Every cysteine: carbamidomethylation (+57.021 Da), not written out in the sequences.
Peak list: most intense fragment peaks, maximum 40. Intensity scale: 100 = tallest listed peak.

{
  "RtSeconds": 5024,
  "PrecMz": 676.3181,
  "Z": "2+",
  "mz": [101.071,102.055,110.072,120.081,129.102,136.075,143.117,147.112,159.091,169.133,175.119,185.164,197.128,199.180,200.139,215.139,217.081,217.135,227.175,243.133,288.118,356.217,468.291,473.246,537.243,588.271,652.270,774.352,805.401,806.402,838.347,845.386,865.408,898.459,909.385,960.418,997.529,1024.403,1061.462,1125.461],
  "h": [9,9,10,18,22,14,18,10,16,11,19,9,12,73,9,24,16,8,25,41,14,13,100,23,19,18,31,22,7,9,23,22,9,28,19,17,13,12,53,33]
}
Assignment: LITDAWDSM(+15.99)QR
Assignment confidence: high, 99%
Modified residues: oxidation on M9
Molecular formula: C57H90N16O20S
Matched intensity: 52%
Protein's organism: Mytilus edulis
Residues the ladder does not order: S8-Q10
Fragment matches:
mz,ion
101.071,immonium Q
159.091,immonium W
175.119,y1+
199.180,a2+
227.175,b2+
288.118,internal-TDA
473.246,y4-CH4SO+
537.243,y4+
588.271,y5-CH4SO+
652.270,y5+
774.352,y6-CH4SO+
838.347,y6+
845.386,y7-CH4SO+
909.385,y7+
960.418,y8-CH4SO+
1024.403,y8+
1061.462,y9-CH4SO+
1125.461,y9+

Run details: The biological source of the sample is Mytilus edulis. Sample details: material: digestive gland mitochondria; extract: phosphoprotein enrichment; treatment: normoxic control. The digest was prepared with trypsin. The mass spectrometer was Q Exactive.